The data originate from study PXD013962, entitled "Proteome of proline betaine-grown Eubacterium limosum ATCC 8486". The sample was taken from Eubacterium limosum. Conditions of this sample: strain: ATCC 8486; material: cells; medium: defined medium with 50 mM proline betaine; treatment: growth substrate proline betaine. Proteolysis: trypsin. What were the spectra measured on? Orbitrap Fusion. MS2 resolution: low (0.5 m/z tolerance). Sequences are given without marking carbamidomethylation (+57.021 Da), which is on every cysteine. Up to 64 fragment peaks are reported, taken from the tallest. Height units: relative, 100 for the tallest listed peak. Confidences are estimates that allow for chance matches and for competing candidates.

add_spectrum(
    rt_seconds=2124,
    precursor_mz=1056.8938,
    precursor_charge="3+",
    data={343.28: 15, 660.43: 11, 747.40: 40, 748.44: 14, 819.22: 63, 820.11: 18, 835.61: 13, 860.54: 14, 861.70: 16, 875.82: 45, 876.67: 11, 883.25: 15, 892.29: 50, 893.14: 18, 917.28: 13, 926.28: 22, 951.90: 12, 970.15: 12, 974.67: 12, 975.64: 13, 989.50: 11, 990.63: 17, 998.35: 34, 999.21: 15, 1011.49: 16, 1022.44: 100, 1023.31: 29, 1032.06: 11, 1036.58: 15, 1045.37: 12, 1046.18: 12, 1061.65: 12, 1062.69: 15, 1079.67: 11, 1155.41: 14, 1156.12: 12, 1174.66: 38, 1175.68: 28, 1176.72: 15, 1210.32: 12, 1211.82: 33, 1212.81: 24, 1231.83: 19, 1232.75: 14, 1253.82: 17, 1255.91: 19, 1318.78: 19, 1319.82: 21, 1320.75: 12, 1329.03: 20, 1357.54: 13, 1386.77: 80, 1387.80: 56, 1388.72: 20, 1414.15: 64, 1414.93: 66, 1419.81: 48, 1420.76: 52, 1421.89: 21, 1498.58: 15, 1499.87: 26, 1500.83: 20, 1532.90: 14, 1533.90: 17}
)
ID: AEIEGIREIYPDIHITSGLSNISFGLPAR 99%
PTMs: none
Monoisotopic mass: 3167.6615 Da
Backbone bonds with an ion: 15 of 28
Source protein: Methylcorrinoid:tetrahydrofolate methyltransferase (mtqA, P0DX08)
Protein positions: 180-208
Organism: Eubacterium limosum
Observed mass: 3167.660 Da
Order taken from the database: A1-I9, Y10-D12, G18-L19, P27-R29
Assigned peaks:
343.28,y3
660.43,y6
747.40,y7
748.44,y7 iso1
819.22,b14^2
835.61,y16^2
860.54,y8
875.82,b15^2
892.29,y17^2
926.28,b16^2
974.67,y9
998.35,y19^2 or b18^2
1011.49,b9
1061.65,y10
1079.67,y20^2
1155.41,b21^2
1174.66,y11 or b10
1211.82,b22^2
1231.83,y12
1232.75,y12 iso1
1318.78,y13
1319.82,b24-18^2
1329.03,b24^2
1357.54,b25^2
1386.77,b12
1387.80,b12 iso1
1414.15,b26^2
1419.81,y14
1420.76,y14 iso1
1499.87,b13
1500.83,b13 iso1
1532.90,y15
1533.90,y15 iso1